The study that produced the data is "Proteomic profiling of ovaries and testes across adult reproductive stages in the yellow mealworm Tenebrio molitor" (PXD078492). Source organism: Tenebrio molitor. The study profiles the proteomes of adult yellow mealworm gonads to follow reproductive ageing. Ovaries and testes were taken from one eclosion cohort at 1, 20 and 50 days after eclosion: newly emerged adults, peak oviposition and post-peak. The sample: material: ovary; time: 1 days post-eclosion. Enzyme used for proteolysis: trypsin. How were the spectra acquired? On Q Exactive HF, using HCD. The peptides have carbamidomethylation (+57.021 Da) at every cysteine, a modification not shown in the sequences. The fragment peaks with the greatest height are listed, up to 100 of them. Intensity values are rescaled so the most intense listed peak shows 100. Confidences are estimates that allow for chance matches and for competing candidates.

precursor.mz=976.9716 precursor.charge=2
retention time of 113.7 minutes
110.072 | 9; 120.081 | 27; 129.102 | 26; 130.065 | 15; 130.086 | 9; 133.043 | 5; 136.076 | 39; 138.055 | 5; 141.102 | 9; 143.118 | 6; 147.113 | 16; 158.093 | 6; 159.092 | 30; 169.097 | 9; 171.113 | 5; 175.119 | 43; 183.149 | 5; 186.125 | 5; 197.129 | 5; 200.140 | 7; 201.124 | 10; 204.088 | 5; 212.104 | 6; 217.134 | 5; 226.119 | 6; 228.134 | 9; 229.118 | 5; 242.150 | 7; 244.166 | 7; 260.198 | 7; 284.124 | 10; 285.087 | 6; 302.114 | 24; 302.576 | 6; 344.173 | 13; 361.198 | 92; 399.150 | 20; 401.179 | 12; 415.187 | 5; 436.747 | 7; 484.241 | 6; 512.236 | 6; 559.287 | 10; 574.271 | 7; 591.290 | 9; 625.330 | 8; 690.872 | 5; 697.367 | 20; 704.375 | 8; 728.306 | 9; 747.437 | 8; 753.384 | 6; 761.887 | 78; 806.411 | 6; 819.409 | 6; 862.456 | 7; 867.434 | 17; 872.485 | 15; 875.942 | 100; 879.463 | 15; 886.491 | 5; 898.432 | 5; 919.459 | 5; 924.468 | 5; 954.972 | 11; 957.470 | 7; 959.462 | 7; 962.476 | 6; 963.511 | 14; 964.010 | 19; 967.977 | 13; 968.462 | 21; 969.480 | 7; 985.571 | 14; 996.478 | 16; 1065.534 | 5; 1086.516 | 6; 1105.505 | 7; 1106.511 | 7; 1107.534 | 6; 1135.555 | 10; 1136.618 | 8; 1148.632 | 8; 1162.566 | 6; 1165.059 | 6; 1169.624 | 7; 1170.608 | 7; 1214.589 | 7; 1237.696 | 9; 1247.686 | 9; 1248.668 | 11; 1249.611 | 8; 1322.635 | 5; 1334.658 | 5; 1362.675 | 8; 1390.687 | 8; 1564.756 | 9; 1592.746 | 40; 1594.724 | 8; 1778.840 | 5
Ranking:
1. SDLDEQLREYITEWR [99%]
Elemental formula: C85H129N23O30; Mass error: +0.6 ppm; Bond coverage: 10 of 14; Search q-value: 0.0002; Source protein: Histone H2A.V (GEV33_007391, A0A8J6HIE2); Protein's organism: Tenebrio molitor; Order not shown by the fragments: S1-D2, Q6-R8, T12-E13
Fragment ions:
ion	m/z
Imm-Y	136.076
y(1)-NH3	158.093
Imm-W	159.092
y(1)	175.119
DL-CO internal	201.124
DL internal	229.118
QL internal	242.150
y(2)-NH3	344.173
y(2)	361.198
y(4)-NH3	574.271
y(4)	591.290
y(10)^2+	697.367
y(5)	704.375
y(11)-NH3^2+	753.384
y(11)^2+	761.887
y(12)^2+	819.409
y(6)	867.434
y(13)^2+	875.942
y(14)-H2O^2+	924.468
b(8)	957.470
prec-H2O^2+	967.977
prec-NH3^2+	968.462
y(7)	996.478
b(9)	1086.516
y(8)-NH3	1135.555
a(11)	1334.658
b(11)	1362.675
a(13)	1564.756
b(13)	1592.746
b(14)	1778.840